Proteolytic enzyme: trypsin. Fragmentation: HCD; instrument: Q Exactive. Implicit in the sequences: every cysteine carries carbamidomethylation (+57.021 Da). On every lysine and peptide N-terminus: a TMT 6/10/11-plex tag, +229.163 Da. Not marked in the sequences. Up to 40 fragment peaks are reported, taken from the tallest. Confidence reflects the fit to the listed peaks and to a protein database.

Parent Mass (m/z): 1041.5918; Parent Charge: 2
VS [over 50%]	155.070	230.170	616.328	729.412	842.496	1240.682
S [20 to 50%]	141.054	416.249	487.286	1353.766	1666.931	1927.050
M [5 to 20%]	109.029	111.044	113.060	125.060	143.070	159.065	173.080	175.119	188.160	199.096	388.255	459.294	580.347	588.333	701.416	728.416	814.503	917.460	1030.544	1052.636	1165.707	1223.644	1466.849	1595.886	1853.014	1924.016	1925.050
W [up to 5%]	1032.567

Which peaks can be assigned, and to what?
y1 at 175.12; intact tag at 230.17; a1 at 388.26; b1 at 416.25; a2 at 459.29; b2 at 487.29; internal PLLQQ at 580.35; a3 at 588.33; b3 at 616.33; a4 at 701.42; b4 at 729.41; a5 at 814.50; b5 at 842.50; y7 at 917.46; y8 at 1030.54; b7 at 1052.64; b8 at 1165.71; y10-NH3 at 1223.64; y10 at 1240.68; y11 at 1353.77; y12 at 1466.85; y13 at 1595.89; y14 at 1666.93

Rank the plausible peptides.
WAELLPLLQQCQVVR [high]

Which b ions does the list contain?
b1, b2, b3, b4, b5, b7 and b8.